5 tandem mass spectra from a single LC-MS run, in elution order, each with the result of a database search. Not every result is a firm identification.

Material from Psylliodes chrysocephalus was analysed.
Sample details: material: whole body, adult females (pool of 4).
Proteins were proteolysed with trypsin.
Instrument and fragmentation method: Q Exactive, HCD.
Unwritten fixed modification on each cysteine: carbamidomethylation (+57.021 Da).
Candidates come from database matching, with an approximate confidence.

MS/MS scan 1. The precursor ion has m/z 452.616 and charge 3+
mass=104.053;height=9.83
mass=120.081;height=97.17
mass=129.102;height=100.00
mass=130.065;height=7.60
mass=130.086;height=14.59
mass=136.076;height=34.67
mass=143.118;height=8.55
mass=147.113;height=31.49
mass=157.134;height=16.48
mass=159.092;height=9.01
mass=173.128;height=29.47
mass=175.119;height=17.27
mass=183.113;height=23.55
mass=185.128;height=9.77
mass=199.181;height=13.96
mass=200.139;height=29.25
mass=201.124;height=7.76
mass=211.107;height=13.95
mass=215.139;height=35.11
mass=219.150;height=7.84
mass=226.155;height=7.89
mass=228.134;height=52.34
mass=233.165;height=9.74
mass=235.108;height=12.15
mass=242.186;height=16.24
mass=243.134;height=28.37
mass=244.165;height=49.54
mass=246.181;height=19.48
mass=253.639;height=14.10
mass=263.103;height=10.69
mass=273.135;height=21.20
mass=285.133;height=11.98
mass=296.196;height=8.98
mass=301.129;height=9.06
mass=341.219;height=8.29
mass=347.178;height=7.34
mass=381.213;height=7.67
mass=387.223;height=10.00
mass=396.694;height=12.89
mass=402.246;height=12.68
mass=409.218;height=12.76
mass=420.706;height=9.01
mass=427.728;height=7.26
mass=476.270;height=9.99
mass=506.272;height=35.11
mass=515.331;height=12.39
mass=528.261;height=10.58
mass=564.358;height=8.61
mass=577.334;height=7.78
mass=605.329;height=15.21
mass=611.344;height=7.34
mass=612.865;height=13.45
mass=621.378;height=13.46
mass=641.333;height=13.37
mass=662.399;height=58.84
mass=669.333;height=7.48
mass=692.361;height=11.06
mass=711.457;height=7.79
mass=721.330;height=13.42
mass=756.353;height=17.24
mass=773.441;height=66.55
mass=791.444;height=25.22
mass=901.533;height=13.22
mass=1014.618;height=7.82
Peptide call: LNILKPSLTEVK with an M+1 precursor
Confidence: almost certain
Chemical formula: C62H111N15O18 | Share of listed intensity explained: 33% | Protein match: Phosphoserine phosphatase (PSYICH_LOCUS497, A0A9P0CCH7)
Fragment matches:
  129.102 y(1)-18
  773.441 y(7)
  228.134 b(2)
  147.113 y(1)
  200.139 a(2)
  246.181 y(2)
  130.086 y(1)-17
  211.107 b(2)-17
  621.378 y(11)^2+
  612.865 y(11)-17^2+
  901.533 y(8)
  387.223 y(7)^2+
  476.270 y(4)
  564.358 y(10)^2+
  341.219 b(3)
  1014.618 y(9)

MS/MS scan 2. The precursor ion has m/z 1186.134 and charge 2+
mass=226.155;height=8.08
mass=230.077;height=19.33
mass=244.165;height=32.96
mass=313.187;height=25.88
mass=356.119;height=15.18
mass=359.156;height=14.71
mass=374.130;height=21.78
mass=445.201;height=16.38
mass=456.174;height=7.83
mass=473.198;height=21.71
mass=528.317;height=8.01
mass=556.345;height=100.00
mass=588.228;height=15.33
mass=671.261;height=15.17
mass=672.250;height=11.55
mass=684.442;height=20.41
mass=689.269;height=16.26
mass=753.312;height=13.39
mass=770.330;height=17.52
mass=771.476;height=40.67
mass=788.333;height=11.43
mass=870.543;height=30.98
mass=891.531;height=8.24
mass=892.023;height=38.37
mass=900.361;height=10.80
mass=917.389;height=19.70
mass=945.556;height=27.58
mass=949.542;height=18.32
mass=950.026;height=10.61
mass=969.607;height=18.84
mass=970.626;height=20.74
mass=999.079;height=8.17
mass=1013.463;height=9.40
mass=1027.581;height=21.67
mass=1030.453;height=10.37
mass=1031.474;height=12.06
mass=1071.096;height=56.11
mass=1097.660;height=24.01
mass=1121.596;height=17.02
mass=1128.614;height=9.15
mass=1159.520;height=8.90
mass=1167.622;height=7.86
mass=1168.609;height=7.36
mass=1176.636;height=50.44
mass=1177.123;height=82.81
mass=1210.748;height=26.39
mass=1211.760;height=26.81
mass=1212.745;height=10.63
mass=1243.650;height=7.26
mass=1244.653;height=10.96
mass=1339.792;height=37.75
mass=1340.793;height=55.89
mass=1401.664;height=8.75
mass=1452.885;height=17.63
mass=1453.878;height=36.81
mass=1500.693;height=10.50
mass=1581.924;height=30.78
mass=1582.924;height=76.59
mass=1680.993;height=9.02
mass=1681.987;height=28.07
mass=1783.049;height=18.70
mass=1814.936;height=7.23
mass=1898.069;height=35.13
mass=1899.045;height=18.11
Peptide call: NDSGVDTVEIELQVVSKPSKPK with an M+2 precursor
Confidence: almost certain
Chemical formula: C102H173N27O37 | Share of listed intensity explained: 66% | Protein match: non-specific serine/threonine protein kinase (PSYICH_LOCUS4557, A0A9P0CR31)
Fragment matches:
  556.345 y(5)
  1582.924 y(14) iso1
  1340.793 y(12) iso1
  1176.636 parent-17^2+
  771.476 y(7)
  1339.792 y(12)
  1453.878 y(13) iso1
  244.165 y(2)
  870.543 y(8)
  1581.924 y(14)
  1681.987 y(15) iso1
  1211.760 y(11) iso1
  1210.748 y(11)
  313.187 internal SKP
  1097.660 y(10)
  374.130 b(4)
  473.198 b(5)
  684.442 y(6)
  917.389 b(9)
  230.077 b(2)
  969.607 y(9)
  1452.885 y(13)
  770.330 b(8)-18
  445.201 a(5)
  689.269 b(7)
  588.228 b(6)
  356.119 b(4)-18
  671.261 b(7)-18
  359.156 internal DSGV
  672.250 b(7)-17
  788.333 b(8)
  900.361 b(9)-17
  1030.453 b(10)
  1680.993 y(15)
  1159.520 b(11)
  891.531 y(16)^2+
  226.155 y(2)-18
  456.174 b(5)-17

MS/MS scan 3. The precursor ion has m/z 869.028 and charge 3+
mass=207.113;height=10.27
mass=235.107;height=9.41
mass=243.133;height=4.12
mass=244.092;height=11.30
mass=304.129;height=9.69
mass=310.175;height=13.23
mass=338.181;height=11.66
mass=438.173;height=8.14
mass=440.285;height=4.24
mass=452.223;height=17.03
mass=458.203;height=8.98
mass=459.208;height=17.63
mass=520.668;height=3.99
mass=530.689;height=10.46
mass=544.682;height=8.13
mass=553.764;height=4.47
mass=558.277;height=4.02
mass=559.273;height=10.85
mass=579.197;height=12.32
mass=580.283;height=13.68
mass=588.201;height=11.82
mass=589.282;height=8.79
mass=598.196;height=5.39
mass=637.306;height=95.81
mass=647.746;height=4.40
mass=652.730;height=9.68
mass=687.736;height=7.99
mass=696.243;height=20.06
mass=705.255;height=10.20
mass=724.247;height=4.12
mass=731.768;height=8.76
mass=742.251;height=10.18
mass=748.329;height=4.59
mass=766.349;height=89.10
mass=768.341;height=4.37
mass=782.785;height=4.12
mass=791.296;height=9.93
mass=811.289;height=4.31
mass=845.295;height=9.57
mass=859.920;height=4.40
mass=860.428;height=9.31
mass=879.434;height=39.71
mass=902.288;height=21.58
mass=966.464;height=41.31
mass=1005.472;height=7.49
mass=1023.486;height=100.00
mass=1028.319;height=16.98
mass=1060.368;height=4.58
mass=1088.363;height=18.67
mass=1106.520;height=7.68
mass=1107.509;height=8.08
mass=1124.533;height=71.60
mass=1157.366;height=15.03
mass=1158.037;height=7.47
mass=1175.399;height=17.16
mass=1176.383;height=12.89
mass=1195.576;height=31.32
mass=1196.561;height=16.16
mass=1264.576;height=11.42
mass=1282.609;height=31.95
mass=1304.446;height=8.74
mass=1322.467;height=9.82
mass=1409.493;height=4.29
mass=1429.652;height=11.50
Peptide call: DQGHCGSCWSFSATGSLEGQNYR with an M+1 precursor
Confidence: almost certain
Chemical formula: C107H154N34O39S2 | Share of listed intensity explained: 82% | Protein match: Cathepsin L (PSYICH_LOCUS10168, A0A9P0D0D5)
Fragment matches:
  1023.486 y(9)
  637.306 y(5)
  766.349 y(6)
  1124.533 y(10)
  966.464 y(8)
  879.434 y(7)
  1282.609 y(12)
  1195.576 y(11)
  902.288 b(8)
  696.243 b(12)-18^2+
  1088.363 b(9)
  1175.399 b(10)
  452.223 y(3)
  580.283 y(4)
  579.197 b(10)-18^2+
  588.201 b(10)^2+
  338.181 y(2)
  1429.652 y(13)
  1264.576 y(12)-18
  244.092 b(2)
  207.113 internal SF-28
  705.255 b(12)^2+
  742.251 b(7)
  791.296 b(14)^2+
  1322.467 b(11)
  652.730 b(11)-18^2+
  235.107 internal SF
  589.282 y(11)-18^2+
  731.768 b(13)-18^2+
  1304.446 b(11)-18
  438.173 b(4)
  544.682 b(9)^2+
  1107.509 y(10)-17
  1106.520 y(10)-18
  1005.472 y(9)-18
  598.196 b(5)
  748.329 y(6)-18
  1060.368 a(9)
  553.764 y(10)-18^2+
  811.289 b(15)-17^2+
  1409.493 b(12)
  243.133 internal LE
  724.247 b(7)-18
  782.785 b(14)-17^2+

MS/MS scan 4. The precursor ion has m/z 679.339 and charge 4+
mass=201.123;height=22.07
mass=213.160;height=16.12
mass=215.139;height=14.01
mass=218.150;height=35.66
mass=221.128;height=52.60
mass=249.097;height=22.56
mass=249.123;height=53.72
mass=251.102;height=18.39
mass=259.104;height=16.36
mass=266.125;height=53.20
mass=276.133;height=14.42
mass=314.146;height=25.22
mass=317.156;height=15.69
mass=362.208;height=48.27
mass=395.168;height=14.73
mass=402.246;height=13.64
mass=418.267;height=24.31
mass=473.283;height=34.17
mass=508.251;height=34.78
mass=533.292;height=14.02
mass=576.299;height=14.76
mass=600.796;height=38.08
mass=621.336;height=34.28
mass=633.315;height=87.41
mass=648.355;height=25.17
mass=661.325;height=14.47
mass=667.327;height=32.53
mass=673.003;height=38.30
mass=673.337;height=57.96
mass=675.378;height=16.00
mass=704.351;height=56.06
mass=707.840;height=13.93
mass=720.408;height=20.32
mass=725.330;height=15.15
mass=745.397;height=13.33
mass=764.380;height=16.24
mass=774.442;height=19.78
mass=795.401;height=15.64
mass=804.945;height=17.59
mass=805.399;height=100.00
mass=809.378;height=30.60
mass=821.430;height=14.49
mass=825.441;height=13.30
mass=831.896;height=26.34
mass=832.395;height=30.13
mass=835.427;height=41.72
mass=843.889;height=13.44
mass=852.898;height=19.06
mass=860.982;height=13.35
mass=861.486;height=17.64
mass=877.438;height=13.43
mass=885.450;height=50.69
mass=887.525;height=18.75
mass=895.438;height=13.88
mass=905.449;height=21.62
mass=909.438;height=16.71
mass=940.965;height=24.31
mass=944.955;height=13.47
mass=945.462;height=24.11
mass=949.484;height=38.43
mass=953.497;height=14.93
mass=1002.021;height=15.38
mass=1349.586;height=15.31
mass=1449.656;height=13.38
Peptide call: TFLVWDKDDKPAMDFVTACANIR with an M+1 precursor
Confidence: highly likely
Chemical formula: C121H185N31O36S2 | Share of listed intensity explained: 35% | Protein match: SUMO-activating enzyme subunit (PSYICH_LOCUS6009, A0A9P0GBM9)
Fragment matches:
  805.399 y(7)
  633.315 y(5)
  673.337 b(11)^2+
  704.351 y(6)
  249.123 b(2)
  221.128 a(2)
  362.208 b(3)
  473.283 y(4)
  809.378 b(21)^3+
  832.395 b(14)^2+ iso1
  831.896 b(14)^2+
  402.246 y(3)

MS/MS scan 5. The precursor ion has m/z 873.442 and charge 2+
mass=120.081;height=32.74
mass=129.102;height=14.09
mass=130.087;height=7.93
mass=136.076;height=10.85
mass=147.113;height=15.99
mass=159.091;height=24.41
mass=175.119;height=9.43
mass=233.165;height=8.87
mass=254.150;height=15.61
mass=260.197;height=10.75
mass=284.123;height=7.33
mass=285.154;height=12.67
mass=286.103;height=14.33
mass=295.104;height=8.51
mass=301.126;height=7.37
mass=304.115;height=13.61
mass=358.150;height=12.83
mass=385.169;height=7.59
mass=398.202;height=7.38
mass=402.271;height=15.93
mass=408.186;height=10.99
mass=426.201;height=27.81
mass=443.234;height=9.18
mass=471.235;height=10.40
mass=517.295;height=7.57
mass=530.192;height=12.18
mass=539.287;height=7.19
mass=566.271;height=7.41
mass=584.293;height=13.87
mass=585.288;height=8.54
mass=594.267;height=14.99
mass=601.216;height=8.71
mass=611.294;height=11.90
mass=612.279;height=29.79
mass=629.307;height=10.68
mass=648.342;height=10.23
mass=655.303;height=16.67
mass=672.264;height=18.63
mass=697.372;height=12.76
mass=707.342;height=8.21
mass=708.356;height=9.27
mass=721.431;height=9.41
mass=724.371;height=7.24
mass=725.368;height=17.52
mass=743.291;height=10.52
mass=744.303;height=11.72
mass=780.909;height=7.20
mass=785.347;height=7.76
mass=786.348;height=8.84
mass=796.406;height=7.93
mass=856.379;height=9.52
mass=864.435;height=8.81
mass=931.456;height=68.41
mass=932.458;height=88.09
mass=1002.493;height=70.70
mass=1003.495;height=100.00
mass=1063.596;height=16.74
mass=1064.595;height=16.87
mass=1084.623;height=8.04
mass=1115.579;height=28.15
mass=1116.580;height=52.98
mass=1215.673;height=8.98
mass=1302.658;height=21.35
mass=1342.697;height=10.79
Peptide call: SDTVEESYITNFVIK with an M+1 precursor
Confidence: more likely than not
Fragment matches:
  120.081 imm. F
  147.113 y(1)
  286.103 b(3)-18
  129.102 y(1)-18
  304.115 b(3)
  136.076 imm. Y
  1342.697 y(11)
  260.197 y(2)
  721.431 y(6)
  864.435 parent-17^2+
  1084.623 y(9)
  130.087 y(1)-17
  385.169 b(4)-18